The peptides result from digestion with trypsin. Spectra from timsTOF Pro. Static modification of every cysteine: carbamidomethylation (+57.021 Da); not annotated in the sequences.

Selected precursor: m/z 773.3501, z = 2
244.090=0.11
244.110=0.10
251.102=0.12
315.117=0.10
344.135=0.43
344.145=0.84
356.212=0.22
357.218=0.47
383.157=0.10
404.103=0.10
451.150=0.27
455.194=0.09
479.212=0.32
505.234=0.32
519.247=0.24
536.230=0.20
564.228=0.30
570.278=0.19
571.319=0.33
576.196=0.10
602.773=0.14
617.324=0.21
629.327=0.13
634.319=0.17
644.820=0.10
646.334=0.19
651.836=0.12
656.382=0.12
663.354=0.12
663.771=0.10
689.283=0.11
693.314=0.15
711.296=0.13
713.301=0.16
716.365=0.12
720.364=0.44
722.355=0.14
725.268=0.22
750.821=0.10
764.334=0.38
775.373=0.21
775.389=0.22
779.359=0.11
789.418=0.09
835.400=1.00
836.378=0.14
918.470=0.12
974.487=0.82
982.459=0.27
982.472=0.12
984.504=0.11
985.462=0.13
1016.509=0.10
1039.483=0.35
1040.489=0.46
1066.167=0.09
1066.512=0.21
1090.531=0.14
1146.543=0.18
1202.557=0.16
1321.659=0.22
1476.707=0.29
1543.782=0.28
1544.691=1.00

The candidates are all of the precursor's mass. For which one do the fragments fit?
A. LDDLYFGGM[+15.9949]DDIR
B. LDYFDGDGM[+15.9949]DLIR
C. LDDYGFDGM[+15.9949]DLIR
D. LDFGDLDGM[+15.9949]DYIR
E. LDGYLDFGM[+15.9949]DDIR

Pick C, LDDYGFDGM[+15.9949]DLIR. How many b and y ions match? 2 for A, 4 for B, 9 for C, 0 for D and 0 for E.

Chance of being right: 99%
Annotation:
344.145	b(3)
451.150	int DDYG
564.228	b(5)
646.334	y(5)-NH3
663.354	y(5)
711.296	b(6)
720.364	y(6)
764.334	precursor-H2O^2+
835.400	y(7)
918.470	y(8)-CH4SO
982.472	y(8)
1039.483	y(9)
1040.489	y(9) isotope
1202.557	y(10)